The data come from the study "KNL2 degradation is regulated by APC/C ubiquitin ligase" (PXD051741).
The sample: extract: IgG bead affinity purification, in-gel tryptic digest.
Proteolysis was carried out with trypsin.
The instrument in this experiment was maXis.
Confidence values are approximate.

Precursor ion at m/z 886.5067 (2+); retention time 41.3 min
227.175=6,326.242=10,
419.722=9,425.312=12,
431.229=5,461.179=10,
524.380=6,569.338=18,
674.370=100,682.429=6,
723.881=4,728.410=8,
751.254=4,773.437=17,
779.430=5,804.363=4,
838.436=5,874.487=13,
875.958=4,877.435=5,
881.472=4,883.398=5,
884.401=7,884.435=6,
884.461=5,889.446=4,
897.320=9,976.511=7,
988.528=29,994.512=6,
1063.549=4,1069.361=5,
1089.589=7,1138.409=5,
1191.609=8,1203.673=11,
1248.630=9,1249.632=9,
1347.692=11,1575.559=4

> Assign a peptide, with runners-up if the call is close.
LIVVVGGADEHLPSLPR - very high

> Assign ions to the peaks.
569.338 -> y5; 682.429 -> y6; 1063.549 -> y9; 1191.609 -> y11; 1248.630 -> y12; 1347.692 -> y13; 723.881 -> y14++; 227.175 -> b2; 326.242 -> b3; 425.312 -> b4; 524.380 -> b5; 1203.673 -> b12; 1249.632 -> y12 M+1

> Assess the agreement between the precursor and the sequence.
Error in ppm: -0.2 (calculated m/z 886.5069).